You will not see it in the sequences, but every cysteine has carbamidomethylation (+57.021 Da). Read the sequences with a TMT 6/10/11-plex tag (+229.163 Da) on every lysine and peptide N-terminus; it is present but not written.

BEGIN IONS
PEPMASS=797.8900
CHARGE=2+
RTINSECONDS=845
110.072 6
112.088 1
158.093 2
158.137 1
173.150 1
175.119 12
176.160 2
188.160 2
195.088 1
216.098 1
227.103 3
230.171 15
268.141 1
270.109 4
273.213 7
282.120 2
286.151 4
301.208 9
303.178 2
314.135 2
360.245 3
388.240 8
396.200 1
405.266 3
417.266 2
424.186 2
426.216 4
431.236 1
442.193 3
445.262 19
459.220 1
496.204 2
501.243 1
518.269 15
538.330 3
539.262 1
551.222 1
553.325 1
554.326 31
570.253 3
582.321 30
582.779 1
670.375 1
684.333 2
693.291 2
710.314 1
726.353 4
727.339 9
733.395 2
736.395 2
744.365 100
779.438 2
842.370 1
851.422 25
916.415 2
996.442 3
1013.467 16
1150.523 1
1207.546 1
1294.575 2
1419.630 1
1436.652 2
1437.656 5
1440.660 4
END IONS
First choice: ASGHPGDPESQQR (0.90)
PTMs: only the fixed ones; Formula: C62[13C]4H104N21[15N]O24; Mass error: -2.8 ppm; Cleavages seen: 11 of 12; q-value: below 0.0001
Interpreted peaks: 110.072 Imm-H; 112.088 Imm-R-NH3; 158.093 y1-NH3; 175.119 y1; 195.088 int GH; 216.098 int SQ; 227.103 int PE; 230.171 whole tag; 270.109 int PGD; 273.213 a1; 282.120 int SGH; 286.151 y2-NH3; 301.208 b1; 303.178 y2; 314.135 int PES; 360.245 a2; 388.240 b2; 417.266 a3; 426.216 b7^2+; 431.236 y3; 442.193 int PESQ; 445.262 b3; 496.204 int PGDPE; 501.243 y4-NH3; 518.269 y4; 539.262 b9^2+; 554.326 a4; 570.253 int PESQQ; 582.321 b4; 582.779 b10^2+; 726.353 y6-H2O; 727.339 y6-NH3; 736.395 b6; 744.365 y6; 842.370 y7-NH3; 851.422 b7; 916.415 y8; 996.442 y9-NH3; 1013.467 y9; 1150.523 y10; 1207.546 y11; 1294.575 y12

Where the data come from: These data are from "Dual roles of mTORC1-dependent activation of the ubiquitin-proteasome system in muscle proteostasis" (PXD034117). Species sampled: Mus musculus. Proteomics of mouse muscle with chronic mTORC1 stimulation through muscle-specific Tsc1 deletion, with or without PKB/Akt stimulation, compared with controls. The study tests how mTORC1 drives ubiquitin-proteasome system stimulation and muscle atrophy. Conditions of this sample: material: skeletal muscle. Digest: trypsin. The instrument in this experiment was Q Exactive HF.